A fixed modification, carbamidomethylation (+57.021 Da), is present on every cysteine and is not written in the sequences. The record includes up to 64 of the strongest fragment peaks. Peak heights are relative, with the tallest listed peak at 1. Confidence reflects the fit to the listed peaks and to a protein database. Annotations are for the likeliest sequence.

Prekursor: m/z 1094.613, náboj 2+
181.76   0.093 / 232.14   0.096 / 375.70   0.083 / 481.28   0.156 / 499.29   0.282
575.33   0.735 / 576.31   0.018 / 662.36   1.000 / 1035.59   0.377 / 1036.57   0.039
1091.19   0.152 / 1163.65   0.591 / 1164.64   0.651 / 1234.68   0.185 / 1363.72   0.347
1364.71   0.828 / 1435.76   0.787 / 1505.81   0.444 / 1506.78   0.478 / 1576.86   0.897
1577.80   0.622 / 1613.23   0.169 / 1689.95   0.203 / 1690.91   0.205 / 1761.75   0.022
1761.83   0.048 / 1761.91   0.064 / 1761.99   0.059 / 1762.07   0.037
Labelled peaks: 232.14 [y2+ +GR], 575.33 [y5+ +PFV], 662.36 [y6+ +S], 1035.59 [y9+ +FLI], 1163.65 [y11+ +GA], 1234.68 [y12+ +A], 1363.72 [y13+ +E], 1505.81 [y15+ +AA], 1576.86 [y16+ +A], 1689.95 [y17+ +I], 499.29 [b5+], 481.28 [b5-H2O+], 1164.64 [y11+ 13C]
Suggested sequence: SLVQAIAAAEAGAFLISPFVGR (confidence 90%)
Molecular formula: C101H162N26O28
Intensity explained: 62%
Protein: Transaldolase (SMACR_05032, A0A8S9A325)
Residues: 162-183
Taxon: Sordaria macrospora
Neutral mass: 2187.211 Da
Cleavage: one end was not made by the enzyme
Order not fixed by the main ion series: S1-A5, G12-A13, F14-I16, P18-V20, G21-R22

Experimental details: Material from Sordaria macrospora was analysed. Sample conditions: strain: R19027 (wild type); genotype: wild type; genome: PRJNA391581; material: mycelium; time: 7 days; medium: BMM liquid medium; method: trypsin digestion, pH 8. Enzyme used for proteolysis: trypsin.